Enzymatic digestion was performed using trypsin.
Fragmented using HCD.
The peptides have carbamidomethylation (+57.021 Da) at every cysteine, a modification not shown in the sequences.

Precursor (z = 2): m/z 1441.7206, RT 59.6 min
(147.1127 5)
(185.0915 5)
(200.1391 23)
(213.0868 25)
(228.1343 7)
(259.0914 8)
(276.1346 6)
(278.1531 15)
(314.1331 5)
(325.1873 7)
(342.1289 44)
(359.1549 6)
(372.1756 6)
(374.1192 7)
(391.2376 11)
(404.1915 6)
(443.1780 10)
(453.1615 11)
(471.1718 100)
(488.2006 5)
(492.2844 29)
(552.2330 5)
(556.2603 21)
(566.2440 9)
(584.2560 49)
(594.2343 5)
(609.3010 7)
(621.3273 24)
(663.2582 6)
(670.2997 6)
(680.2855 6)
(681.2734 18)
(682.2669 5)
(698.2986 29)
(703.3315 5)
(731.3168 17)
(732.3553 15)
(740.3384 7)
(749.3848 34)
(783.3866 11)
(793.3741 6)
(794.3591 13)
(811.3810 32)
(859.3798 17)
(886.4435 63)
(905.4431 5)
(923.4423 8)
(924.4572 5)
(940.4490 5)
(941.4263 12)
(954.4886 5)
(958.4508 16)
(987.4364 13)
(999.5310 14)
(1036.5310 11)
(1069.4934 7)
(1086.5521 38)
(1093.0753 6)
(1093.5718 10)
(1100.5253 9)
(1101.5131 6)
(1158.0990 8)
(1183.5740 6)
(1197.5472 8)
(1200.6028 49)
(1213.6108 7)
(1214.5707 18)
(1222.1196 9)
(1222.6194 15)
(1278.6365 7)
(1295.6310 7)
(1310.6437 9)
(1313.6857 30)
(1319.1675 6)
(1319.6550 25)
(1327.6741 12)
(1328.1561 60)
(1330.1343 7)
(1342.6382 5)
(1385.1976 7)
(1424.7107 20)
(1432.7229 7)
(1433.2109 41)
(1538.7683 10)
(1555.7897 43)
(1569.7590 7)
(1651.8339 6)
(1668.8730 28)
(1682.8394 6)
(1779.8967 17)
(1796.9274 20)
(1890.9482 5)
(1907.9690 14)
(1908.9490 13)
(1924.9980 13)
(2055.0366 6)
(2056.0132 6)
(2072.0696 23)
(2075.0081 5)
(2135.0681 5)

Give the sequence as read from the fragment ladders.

Neutral precursor mass: 2881.427 Da, from m/z 1441.7206 at charge 2+.

Reading the y ions from the C-terminus, with water plus a proton (19.018) as the start:
y1 147.1127: +128.0949 = K
y2 278.1531: +131.0404 = M
y3 391.2376: +113.0845 = L/I
y4 492.2844: +101.0468 = T
y5 621.3273: +129.0429 = E
y6 749.3848: +128.0575 = Q
y7 886.4435: +137.0587 = H
y8 999.5310: +113.0875 = L/I
y9 1086.5521: +87.0211 = S
y10 1200.6028: +114.0507 = N
y11 1313.6857: +113.0829 = L/I
y13 1555.7897: +242.1040 = maybe N + Q; order not shown
y14 1668.8730: +113.0833 = L/I
y15 1796.9274: +128.0544 = Q
y16 1924.9980: +128.0706 = Q
y17 2072.0696: +147.0716 = F
MH+ minus the last y ion: 810.36 = unidentified residues

b ladder, starting at 1.007 for a proton, read from the N-terminus:
b2 228.1343: +227.1270 = maybe A + R, or L/I + N, or Q + V; order not shown
b3 325.1873: +97.0530 = P
b? 698.2986: +373.1113 = unidentified residues
b? 811.3810: +113.0824 = L/I
b? 958.4508: +147.0698 = F
b? 1214.5707: +256.1199 = possibly Q + Q
b? 1569.7590: +355.1883 = unidentified residues
b? 1682.8394: +113.0804 = L/I

These steps get as far as (227.1270 Da)P(373.1113 Da)LFQQL(242.1040 Da)LNSLHQETLMK, leaving the gaps open. L = Leu or Ile.

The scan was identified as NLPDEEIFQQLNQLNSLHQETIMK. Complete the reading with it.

NL weighs 227.127, for the gap of 227.1270.
DEE weighs 373.112, for the gap of 373.1113.
NQ weighs 242.102, for the gap of 242.1040.
The whole peptide comes to 2881.428 Da, against 2881.427 measured.

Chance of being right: 99%
Ion assignments: 147.1127 = y1, 185.0915 = int PD-CO, 200.1391 = a2, 213.0868 = int PD, 228.1343 = b2, 259.0914 = int EE, 276.1346 = int FQ, 278.1531 = y2, 325.1873 = b3, 342.1289 = int PDE, 359.1549 = int QET, 372.1756 = int EEI, 374.1192 = int DEE, 391.2376 = y3, 404.1915 = int FQQ, 471.1718 = int PDEE, 492.2844 = y4, 552.2330 = b5-NH3, 584.2560 = int PDEEI, 621.3273 = y5, 670.2997 = a6, 680.2855 = b6-H2O, 681.2734 = b6-NH3, 698.2986 = b6, 732.3553 = y6-NH3, 749.3848 = y6, 783.3866 = a7, 793.3741 = b7-H2O, 794.3591 = b7-NH3, 811.3810 = b7, 886.4435 = y7, 940.4490 = b8-H2O, 941.4263 = b8-NH3, 954.4886 = y16-NH3^2+, 958.4508 = b8, 999.5310 = y8, 1036.5310 = y17^2+, 1086.5521 = y9, 1093.0753 = y18^2+, 1093.5718 = y18^2+ M+1, 1183.5740 = y10-NH3, 1197.5472 = b10-NH3, 1200.6028 = y10, 1213.6108 = y20-NH3^2+, 1214.5707 = b10, 1222.1196 = y20^2+, 1222.6194 = y20^2+ M+1, 1313.6857 = y11, 1319.6550 = y22-NH3^2+, 1328.1561 = y22^2+, 1424.7107 = y12-NH3, 1432.7229 = precursor-H2O^2+, 1433.2109 = precursor-NH3^2+, 1538.7683 = y13-NH3, 1555.7897 = y13, 1569.7590 = b13, 1651.8339 = y14-NH3, 1668.8730 = y14, 1682.8394 = b14, 1779.8967 = y15-NH3, 1796.9274 = y15, 1907.9690 = y16-NH3, 1924.9980 = y16, 2055.0366 = y17-NH3, 2072.0696 = y17